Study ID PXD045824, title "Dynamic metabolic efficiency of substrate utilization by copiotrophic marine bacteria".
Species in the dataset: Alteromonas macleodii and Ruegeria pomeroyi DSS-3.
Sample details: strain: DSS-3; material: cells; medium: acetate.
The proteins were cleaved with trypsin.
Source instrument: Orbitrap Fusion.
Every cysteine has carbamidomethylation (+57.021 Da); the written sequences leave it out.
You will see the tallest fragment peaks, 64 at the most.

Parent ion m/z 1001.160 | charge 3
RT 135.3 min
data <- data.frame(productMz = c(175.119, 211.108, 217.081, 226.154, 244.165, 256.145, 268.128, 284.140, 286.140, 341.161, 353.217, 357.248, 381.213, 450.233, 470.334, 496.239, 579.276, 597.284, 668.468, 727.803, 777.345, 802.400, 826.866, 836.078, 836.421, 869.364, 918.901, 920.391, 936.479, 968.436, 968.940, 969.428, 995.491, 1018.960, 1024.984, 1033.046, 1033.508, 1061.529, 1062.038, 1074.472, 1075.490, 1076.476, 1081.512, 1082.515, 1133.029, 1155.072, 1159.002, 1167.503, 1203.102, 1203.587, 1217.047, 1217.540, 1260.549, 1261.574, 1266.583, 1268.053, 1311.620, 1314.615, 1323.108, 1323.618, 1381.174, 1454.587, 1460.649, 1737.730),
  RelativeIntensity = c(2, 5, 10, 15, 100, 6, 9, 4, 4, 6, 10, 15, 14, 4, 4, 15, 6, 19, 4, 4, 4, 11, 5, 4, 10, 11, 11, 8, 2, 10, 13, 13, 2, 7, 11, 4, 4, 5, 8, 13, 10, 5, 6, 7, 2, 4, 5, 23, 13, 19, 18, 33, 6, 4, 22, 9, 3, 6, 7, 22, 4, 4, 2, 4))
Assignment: IN[Ammonia-loss]GLDTPWGHADAEAVRDMDADVVLLPK (prob. 70%)
Observed mass: 3000.458 Da
Interpreted peaks: {"y(2)": 244.165, "b(23)^2 M+1": 1217.540, "b(22)^2": 1167.503, "b(24)^2": 1266.583, "b(6)": 597.284, "b(23)^2": 1217.047, "b(5)": 496.239, "y(3)": 357.248, "y(2)-H2O": 226.154, "b(4)": 381.213, "b(20)^2": 1074.472, "y(22)^2": 1203.102, "internal DT": 217.081, "a(4)": 353.217, "b(3)": 268.128, "y(20)^2 M+1": 1062.038, "b(25)^2": 1323.108, "internal PWG": 341.161, "b(12)": 1260.549, "b(6)-H2O": 579.276, "internal PW-CO": 256.145, "b(25)-NH3^2": 1314.615, "y(20)^2": 1061.529, "b(2)": 211.108, "b(22)-NH3^2": 1159.002, "internal PW": 284.140, "y(4)": 470.334, "internal GLD": 286.140, "y(6)": 668.468, "b(14)": 1460.649, "p-NH3^3": 995.491}